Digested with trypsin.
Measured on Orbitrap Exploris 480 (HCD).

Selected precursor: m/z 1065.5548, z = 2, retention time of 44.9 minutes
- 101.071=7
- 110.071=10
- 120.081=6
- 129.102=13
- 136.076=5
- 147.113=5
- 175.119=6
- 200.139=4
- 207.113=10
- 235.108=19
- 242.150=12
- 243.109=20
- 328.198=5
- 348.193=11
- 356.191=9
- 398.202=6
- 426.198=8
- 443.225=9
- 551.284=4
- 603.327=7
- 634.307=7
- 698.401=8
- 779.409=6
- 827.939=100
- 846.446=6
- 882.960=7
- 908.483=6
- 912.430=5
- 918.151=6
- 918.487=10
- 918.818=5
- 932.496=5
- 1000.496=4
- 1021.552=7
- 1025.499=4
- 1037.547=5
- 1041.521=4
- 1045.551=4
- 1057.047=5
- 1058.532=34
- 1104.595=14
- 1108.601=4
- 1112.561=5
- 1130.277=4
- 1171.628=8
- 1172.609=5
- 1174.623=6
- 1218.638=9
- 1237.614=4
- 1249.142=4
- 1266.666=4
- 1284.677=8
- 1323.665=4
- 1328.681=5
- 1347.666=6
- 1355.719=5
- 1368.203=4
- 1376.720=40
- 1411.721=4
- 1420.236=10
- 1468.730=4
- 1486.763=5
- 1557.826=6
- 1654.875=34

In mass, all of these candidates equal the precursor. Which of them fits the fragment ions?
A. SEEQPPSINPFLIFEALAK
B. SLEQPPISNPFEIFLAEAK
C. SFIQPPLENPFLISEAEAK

Candidate C. Matches (b and y ions) = 1 for A, 1 for B and 11 for C.

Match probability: 90%
Annotated peaks: 101.071 = imm Q | 120.081 = imm F | 129.102 = y1-18 | 147.113 = y1 | 200.139 = y2-18 | 207.113 = a2 | 235.108 = b2 | 348.193 = b3 | 551.284 = int. PPLEN | 634.307 = y6 | 779.409 = y14^2+ | 827.939 = y15^2+ | 882.960 = y16-18^2+ | 1057.047 = parent-17^2+ | 1104.595 = y10 | 1218.638 = y11 | 1347.666 = y12 | 1557.826 = y14 | 1654.875 = y15
Further peaks fit a co-eluting peptide: GANLSPSAQNDLEVAKIMALIPDKDWNGVK/3 at m/z 1065.56, with 243.109 = b3 | 356.191 = b4 | 443.225 = b5 | 603.327 = y5 | 846.446 = y7 | 1058.532 = y9